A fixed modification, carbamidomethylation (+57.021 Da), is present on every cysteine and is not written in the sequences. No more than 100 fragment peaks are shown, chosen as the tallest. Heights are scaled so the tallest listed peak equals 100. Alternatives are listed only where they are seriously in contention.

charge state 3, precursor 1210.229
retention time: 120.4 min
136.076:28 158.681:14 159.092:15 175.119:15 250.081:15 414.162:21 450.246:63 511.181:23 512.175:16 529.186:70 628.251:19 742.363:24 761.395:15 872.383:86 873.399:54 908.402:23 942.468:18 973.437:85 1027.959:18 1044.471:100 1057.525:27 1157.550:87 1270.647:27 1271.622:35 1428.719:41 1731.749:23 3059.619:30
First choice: [+42.0106]-EGGQDVPSNKDVTSLDWNSEGTLLATGSYDGFAR
Certainty: very weak, 35%
Competing matches: other - moderate, 65%
Peak identities:
mz,ion
136.076,Y immonium
159.092,W immonium
175.119,y1
414.162,b4
450.246,y4
511.181,b5-H2O
529.186,b5
628.251,b6
872.383,y8
973.437,y9
1027.959,b19-NH3++
1044.471,y10
1157.550,y11
1270.647,y12
1428.719,y14

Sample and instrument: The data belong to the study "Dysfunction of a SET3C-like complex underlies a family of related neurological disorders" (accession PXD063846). Sample from Mus musculus. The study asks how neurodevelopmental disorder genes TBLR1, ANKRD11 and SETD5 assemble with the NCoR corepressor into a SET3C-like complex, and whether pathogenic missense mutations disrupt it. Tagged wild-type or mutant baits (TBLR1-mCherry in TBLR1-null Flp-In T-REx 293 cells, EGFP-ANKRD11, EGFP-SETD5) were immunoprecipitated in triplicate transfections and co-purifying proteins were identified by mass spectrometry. Protease used: trypsin. Fragmentation by HCD.